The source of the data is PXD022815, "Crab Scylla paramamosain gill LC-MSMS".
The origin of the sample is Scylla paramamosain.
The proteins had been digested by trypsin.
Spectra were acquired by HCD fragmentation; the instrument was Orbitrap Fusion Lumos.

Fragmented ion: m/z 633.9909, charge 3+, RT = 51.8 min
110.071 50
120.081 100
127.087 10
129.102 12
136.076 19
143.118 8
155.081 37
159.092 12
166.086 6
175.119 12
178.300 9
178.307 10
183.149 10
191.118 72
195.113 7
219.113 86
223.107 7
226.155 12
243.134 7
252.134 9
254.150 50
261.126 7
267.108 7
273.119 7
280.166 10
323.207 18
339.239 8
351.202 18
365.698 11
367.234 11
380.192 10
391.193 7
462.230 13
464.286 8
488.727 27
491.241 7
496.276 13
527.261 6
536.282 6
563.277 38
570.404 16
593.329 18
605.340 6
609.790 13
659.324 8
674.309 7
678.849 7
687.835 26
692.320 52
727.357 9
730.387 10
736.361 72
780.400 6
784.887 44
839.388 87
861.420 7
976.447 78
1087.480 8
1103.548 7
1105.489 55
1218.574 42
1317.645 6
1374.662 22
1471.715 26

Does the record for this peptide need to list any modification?
No, none.

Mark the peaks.
ion	m/z
y3	391.193
y4	462.230
y5	563.277
y6	692.320
y7	839.388
y8	976.447
y8^2	488.727
y9	1105.489
y10	1218.574
y10^2	609.790
y11	1317.645
y11^2	659.324
y12	1374.662
y12^2	687.835
y13	1471.715
y13^2	736.361
y14^2	784.887
b2	219.113
y2-NH3	273.119
y4-NH3^2	223.107
y6-H2O	674.309
y9-H2O	1087.480
y13-H2O^2	727.357
a2	191.118
internal-PG-CO	127.087
internal-PG	155.081
internal-PP	195.113
internal-LE	243.134
internal-PPG	252.134
internal-PGV	254.150
internal-EH	267.108
internal-PPGV	351.202
internal-PGVL	367.234
internal-LEH	380.192
internal-PPGVL	464.286
internal-PGVLE	496.276
internal-LEHF	527.261
internal-PPGVLE	593.329
imm. H	110.071
imm. F	120.081

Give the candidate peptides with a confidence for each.
FALPPGVLEHFETATRD 99%